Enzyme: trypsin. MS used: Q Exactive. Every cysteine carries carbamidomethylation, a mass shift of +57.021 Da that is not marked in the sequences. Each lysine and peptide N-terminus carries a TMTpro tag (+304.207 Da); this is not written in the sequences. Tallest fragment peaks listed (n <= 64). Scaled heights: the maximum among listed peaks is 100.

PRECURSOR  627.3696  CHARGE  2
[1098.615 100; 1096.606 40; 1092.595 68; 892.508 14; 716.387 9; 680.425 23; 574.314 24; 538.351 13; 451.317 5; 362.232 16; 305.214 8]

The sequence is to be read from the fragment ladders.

The precursor's neutral mass is 1252.725 Da, given m/z 627.3696 and charge 2+.

y ions in order from the C-terminus, measured from water plus a proton (19.018):
y1 451.317: +432.299 = K(+304.21)
y2 538.351: +87.034 = S
y4 680.425: +142.074 = a mass that would fit A + A
y6 892.508: +212.083 = a mass that would fit D + P
End of the y ladder to MH+: 361.22 = G with the terminal +304.21

b series from the N-terminal end, starting value H+ (1.007):
b1 362.232: +361.225 = G with the terminal +304.21
b3 574.314: +212.082 = a mass that would fit D + P
b5 716.387: +142.073 = a mass that would fit A + A
Delta mass, final b ion to full peptide (MH+ minus water): 519.33 = a mass that would fit K(+304.21) + S

Together the steps give G[212.082][142.073]SK, with each open stretch written as its mass.

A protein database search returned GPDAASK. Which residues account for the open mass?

PD accounts for the 212.082 gap (calc. 212.080).
AA accounts for the 142.073 gap (calc. 142.074).
The whole peptide comes to 1252.727 Da, against 1252.725 measured.

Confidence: near certain, 99%
Fragment matches: 305.214 cleaved tag, 362.232 b1, 451.317 y1, 538.351 y2, 574.314 b3, 680.425 y4, 716.387 b5, 892.508 y6